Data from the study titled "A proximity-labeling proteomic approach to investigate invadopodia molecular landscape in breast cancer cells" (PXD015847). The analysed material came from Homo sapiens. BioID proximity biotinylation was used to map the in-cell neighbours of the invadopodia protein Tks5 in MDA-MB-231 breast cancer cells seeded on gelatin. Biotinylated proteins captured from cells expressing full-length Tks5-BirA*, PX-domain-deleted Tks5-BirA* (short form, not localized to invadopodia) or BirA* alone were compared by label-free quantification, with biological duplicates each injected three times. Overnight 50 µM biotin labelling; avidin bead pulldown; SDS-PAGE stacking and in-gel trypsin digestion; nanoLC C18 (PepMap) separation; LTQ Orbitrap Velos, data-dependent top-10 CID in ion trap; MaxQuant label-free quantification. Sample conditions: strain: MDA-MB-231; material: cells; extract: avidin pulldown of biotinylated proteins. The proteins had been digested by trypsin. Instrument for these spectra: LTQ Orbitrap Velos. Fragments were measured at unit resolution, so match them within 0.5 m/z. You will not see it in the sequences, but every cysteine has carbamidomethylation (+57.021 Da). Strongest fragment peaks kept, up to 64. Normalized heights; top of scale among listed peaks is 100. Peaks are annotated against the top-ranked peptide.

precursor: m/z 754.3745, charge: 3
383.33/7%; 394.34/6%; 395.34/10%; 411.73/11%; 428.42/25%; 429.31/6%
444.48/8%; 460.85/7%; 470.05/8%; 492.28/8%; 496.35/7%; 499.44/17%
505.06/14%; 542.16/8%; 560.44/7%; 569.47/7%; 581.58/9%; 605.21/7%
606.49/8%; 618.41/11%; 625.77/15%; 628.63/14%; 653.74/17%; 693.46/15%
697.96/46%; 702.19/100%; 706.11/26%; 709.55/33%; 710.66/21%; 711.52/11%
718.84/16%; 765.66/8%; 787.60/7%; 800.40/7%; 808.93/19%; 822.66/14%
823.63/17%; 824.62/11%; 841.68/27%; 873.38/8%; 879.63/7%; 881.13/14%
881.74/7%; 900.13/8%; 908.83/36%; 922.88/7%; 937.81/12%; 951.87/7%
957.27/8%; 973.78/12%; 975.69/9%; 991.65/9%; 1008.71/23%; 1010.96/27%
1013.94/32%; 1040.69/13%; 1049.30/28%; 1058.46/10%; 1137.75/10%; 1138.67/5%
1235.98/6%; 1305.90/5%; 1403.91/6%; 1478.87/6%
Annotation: {"383.33": "y7++", "428.42": "y4", "429.31": "y4 isotope", "499.44": "y5", "505.06": "y10++", "560.44": "y11-H2O++", "569.47": "y11++", "605.21": "y12++", "628.63": "y6", "653.74": "y13++", "697.96": "y21+++", "702.19": "y14++", "706.11": "b21+++", "765.66": "y7", "822.66": "y8", "881.13": "y17++", "908.83": "b18-H2O++", "957.27": "b19-H2O++", "991.65": "y10-NH3", "1008.71": "y10", "1010.96": "y20++", "1013.94": "b20-H2O++", "1049.30": "b21-H2O++", "1058.46": "b21++", "1137.75": "y11", "1138.67": "y11 isotope", "1305.90": "y13", "1478.87": "b15-H2O"}
Sequences that fit:
1. [Acetyl]-KASGDKETPPAEGEGHEAPIAK (0.75)
Neutral mass: 2260.102 Da